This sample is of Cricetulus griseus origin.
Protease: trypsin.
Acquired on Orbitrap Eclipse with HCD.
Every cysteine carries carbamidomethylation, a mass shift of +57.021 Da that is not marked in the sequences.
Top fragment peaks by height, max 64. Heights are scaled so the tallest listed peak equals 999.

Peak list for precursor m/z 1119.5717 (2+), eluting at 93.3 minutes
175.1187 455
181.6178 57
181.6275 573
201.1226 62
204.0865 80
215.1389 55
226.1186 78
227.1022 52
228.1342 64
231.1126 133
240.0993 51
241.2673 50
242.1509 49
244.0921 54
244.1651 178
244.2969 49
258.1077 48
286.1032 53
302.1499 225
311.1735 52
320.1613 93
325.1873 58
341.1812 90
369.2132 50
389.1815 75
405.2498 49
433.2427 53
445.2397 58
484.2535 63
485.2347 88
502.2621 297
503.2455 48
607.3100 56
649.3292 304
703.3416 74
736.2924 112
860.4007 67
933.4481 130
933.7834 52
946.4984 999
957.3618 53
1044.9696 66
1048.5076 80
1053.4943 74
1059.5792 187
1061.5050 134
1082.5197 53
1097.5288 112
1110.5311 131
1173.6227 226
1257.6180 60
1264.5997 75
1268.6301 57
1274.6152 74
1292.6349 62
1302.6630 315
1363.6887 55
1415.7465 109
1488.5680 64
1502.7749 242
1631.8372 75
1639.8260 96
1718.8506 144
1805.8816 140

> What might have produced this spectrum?
FTALSSESIENLPTVFGSNPK (99%)

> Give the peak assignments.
{"201.1226": "int. LS", "228.1342": "int. NL", "231.1126": "b2-H2O", "244.0921": "int. EN", "244.1651": "y2", "302.1499": "b3-H2O", "320.1613": "b3", "325.1873": "int. NLP", "341.1812": "y3-NH3", "405.2498": "a4", "433.2427": "b4", "445.2397": "y4", "484.2535": "y5-H2O", "485.2347": "y5-NH3", "502.2621": "y5", "607.3100": "b6", "649.3292": "y6", "946.4984": "y9", "1059.5792": "y10", "1173.6227": "y11", "1274.6152": "b12-H2O", "1292.6349": "b12", "1302.6630": "y12", "1415.7465": "y13", "1502.7749": "y14", "1631.8372": "y15", "1718.8506": "y16", "1805.8816": "y17"}

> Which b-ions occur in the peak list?
b3, b4, b6 and b12.

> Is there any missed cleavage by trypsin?
No, none.